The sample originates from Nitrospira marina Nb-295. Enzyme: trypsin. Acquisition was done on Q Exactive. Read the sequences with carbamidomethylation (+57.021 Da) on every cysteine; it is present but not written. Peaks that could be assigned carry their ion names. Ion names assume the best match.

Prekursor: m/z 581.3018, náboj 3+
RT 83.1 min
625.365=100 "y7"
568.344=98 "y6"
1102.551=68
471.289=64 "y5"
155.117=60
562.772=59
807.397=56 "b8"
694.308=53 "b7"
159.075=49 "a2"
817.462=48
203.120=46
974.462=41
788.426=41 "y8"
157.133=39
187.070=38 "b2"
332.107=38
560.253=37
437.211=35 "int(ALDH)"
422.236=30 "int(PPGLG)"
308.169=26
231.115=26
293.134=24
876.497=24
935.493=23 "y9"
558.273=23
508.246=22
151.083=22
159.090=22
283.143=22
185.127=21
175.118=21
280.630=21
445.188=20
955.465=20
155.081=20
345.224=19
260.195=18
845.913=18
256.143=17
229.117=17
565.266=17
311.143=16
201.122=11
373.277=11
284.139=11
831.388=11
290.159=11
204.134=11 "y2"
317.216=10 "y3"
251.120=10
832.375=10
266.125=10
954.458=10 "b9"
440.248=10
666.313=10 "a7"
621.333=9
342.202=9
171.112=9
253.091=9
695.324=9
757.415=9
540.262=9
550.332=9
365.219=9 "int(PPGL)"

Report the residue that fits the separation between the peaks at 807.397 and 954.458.
The match is phenylalanine (F): gap 147.061, residue mass 147.068.

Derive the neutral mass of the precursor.
By the relation M = (m/z − 1.00728) × 3, M is 1740.884 Da.

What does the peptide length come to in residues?
Its length is 17 residues.

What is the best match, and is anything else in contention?
GEALDHAIFYGPPGLGK (prob. 99%)

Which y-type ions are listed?
y2, y3, y5, y6, y7, y8 and y9.

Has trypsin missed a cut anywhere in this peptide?
Zero.